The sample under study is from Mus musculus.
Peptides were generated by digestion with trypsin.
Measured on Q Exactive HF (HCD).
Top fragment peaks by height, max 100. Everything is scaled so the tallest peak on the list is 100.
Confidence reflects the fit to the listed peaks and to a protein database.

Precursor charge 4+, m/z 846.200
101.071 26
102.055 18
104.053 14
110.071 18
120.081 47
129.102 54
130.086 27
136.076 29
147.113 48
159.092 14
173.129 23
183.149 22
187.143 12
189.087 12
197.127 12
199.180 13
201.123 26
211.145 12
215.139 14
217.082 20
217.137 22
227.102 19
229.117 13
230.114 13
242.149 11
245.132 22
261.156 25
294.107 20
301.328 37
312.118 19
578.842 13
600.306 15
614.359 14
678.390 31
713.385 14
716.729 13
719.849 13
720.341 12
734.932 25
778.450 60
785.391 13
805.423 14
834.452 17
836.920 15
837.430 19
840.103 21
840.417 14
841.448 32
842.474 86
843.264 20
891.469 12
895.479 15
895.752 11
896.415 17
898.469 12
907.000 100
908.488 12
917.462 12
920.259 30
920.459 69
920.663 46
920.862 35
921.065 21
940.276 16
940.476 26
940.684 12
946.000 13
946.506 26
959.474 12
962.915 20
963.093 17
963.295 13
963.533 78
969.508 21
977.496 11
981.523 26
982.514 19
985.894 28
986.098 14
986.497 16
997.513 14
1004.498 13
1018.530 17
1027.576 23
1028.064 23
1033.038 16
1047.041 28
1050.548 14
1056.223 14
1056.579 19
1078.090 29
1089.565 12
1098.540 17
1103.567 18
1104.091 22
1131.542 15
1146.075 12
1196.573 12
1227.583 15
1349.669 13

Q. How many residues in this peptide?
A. 29 residues long.

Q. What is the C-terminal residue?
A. Arginine (R).

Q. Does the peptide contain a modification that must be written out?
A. Nope.

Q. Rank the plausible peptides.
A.
1) SELNRLQQEETQLEQSIQAGRAQLETILR 99%

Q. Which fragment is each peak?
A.
* 101.071 = Imm-Q
* 102.055 = Imm-E
* 189.087 = a2
* 217.082 = b2
* 578.842 = y10++
* 600.306 = b5
* 614.359 = y11++
* 678.390 = y12++
* 713.385 = b6
* 719.849 = b12-H2O++
* 720.341 = b12-NH3++
* 734.932 = y13++
* 778.450 = y14++
* 785.391 = b13++
* 837.430 = b22+++
* 841.448 = b7
* 842.474 = y15++
* 898.469 = y16-NH3++
* 907.000 = y16++
* 963.533 = y17++
* 969.508 = b8
* 1027.576 = y18++
* 1078.090 = y19++
* 1098.540 = b9
* 1227.583 = b10

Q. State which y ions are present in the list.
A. y10, y11, y12, y13, y14, y15, y16, y17, y18 and y19.

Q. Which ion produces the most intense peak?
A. m/z 907.000 represents y16++, namely the last 16 residues (EQSIQAGRAQLETILR), charge 2+.

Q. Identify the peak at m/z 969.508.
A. Peak at m/z 969.508, assigned b8: the first 8 residues (SELNRLQQ), charge 1+.

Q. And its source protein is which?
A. Epidermal growth factor receptor substrate 15-like 1 (Eps15l1, Q60902), residues 501 to 529.